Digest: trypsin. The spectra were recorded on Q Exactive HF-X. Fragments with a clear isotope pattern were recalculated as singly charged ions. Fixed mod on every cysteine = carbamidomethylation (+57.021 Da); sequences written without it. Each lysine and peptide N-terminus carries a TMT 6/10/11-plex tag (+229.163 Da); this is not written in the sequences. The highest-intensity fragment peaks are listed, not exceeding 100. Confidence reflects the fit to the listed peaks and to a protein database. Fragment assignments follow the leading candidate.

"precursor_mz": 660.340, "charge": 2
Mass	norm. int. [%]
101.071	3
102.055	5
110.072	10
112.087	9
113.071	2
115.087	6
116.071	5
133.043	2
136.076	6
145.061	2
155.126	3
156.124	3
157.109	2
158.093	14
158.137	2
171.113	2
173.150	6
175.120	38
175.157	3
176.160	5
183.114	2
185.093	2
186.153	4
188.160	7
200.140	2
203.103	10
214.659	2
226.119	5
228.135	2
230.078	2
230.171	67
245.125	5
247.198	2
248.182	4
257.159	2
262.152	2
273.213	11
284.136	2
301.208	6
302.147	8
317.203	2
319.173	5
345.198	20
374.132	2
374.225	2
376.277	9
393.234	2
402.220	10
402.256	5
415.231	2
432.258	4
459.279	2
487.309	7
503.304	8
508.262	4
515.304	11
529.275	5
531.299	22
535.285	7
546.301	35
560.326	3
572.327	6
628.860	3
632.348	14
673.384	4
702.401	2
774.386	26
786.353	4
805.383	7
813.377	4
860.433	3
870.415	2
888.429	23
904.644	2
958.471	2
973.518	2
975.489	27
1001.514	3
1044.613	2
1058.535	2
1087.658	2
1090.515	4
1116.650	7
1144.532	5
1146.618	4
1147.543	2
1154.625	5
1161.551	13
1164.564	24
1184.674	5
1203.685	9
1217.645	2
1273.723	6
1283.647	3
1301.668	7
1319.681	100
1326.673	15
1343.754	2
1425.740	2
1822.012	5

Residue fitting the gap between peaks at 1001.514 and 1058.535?
The step is 57.021; glycine (G) has residue mass 57.021 and matches it.

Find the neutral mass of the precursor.
1318.665 Da, from (m/z − 1.00728) × 2.

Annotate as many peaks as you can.
175.120  y1 +R
262.152  y2 +S
319.173  y3 +G
432.258  y4 +I
546.301  y5 +N
805.383  y8 +GSD
975.489  y10 +GL
345.198  b1 +D
402.220  b2 +G
515.304  b3 +L
572.327  b4 +G
774.386  b6 +SD
888.429  b7 +N
1001.514  b8 +I
1058.535  b9 +G
157.109  y1-H2O
158.093  y1-NH3
245.125  y2-NH3
302.147  y3-NH3
415.231  y4-NH3
529.275  y5-NH3
958.471  y10-NH3
870.415  b7-H2O
317.203  a1
374.225  a2
487.309  a3
860.433  a7
973.518  a8
1319.681  p
228.135  GLG internal
374.132  GSDN internal
112.087  immonium R-NH3
230.171  whole tag

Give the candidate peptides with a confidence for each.
DGLGSDNIGSR
Conf.: confident, 99%

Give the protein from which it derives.
RNA-binding protein 10 (RBM10, P98175), residues 854 to 864.

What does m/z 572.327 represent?
Identity of m/z 572.327: b4 - the first 4 residues (DGLG), charge 1+.